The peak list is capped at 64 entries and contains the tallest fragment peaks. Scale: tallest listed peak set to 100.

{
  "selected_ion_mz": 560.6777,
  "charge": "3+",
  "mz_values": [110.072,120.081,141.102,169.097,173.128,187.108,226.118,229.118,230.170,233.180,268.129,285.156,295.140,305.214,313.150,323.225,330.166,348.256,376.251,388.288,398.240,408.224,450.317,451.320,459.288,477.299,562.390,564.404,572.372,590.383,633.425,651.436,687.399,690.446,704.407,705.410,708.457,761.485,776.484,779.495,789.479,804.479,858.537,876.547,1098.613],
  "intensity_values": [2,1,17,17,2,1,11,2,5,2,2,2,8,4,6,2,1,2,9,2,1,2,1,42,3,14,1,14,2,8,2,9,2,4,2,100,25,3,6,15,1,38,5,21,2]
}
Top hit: (+304.21)-ATIDVPAGSLK(+304.21), confident
Theoretical neutral mass: 1679.0115 Da
Intensity explained: 91%
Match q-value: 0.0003
From protein: Plectin isoform X1 (LOC103048428, A0A9F3QTW4)
Position in protein: 3247-3257
Protein's organism: Python bivittatus
Peak assignments:
141.102  internal PA-CO
169.097  internal PA
226.118  internal PAG
229.118  internal ID
305.214  whole tag
313.150  internal PAGS
330.166  internal TID
348.256  a1
376.251  b1
451.320  y1
459.288  b2-H2O
477.299  b2
562.390  a3
564.404  y2
572.372  b3-H2O
590.383  b3
633.425  y3-H2O
651.436  y3
687.399  b4-H2O
690.446  y4-H2O
705.410  b4
708.457  y4
761.485  y5-H2O
776.484  a5
779.495  y5
804.479  b5
858.537  y6-H2O
876.547  y6
1098.613  b9-H2O

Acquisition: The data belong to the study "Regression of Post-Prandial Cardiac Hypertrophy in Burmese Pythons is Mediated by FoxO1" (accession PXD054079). The sample material stems from Python bivittatus. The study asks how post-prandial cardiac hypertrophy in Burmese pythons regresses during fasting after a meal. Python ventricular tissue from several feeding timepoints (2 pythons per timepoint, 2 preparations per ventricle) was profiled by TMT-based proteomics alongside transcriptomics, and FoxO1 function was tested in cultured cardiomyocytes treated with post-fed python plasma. Recorded for this sample: material: heart ventricle tissue; mixed: pooled feeding timepoints (TMT multiplex). Peptides were generated by digestion with trypsin. Instrument: Q Exactive HF-X. Peaks come from MaxQuant's processed lists, in which most multiply charged fragments are given as 1+.